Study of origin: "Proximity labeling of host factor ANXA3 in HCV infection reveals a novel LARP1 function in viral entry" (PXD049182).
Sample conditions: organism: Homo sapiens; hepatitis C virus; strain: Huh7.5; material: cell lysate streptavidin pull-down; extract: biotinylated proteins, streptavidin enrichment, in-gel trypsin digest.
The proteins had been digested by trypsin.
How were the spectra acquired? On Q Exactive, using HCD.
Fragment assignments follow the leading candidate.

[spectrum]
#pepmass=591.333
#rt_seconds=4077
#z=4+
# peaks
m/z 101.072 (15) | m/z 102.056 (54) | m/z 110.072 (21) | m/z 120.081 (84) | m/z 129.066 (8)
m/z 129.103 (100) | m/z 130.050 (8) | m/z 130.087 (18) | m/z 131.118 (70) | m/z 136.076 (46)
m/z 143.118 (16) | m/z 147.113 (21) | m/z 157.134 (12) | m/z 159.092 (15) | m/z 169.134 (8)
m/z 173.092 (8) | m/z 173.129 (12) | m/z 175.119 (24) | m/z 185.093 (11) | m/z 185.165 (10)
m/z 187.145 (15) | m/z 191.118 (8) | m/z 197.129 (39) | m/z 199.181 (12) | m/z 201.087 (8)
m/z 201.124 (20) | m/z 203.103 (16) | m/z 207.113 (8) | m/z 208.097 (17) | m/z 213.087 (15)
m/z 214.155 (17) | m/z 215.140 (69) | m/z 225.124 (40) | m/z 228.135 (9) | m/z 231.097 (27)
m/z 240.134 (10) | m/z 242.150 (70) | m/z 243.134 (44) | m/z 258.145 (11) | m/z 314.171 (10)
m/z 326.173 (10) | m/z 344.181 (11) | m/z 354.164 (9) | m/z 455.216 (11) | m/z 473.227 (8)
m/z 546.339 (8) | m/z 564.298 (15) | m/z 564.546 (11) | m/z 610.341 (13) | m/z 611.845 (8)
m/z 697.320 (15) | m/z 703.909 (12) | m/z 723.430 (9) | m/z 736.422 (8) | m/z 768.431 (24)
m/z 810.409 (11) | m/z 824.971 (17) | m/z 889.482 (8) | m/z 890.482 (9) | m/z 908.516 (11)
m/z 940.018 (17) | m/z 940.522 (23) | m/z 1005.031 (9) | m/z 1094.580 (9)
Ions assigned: 129.103: y1-H2O, 120.081: imm F, 242.150: b2, 102.056: imm E, 225.124: b2-NH3, 768.431: y12^2, 940.522: y15^2+i, 147.113: y1, 130.087: y1-NH3, 940.018: y15^2, 824.971: y13^2, 214.155: a2, 101.072: imm Q, 610.341: y4, 703.909: y11^2, 344.181: internal-LET, 314.171: internal-IEA, 326.173: internal-LET-H2O, 723.430: y5, 611.845: y9^2, 473.227: internal-LETE
Call: LQLETEIEALKEELLFMK[+57.0215]K 60%; else LQLETEIEALKEELLFM[+57.0215]KK 15%
Neutral mass: 2361.303 Da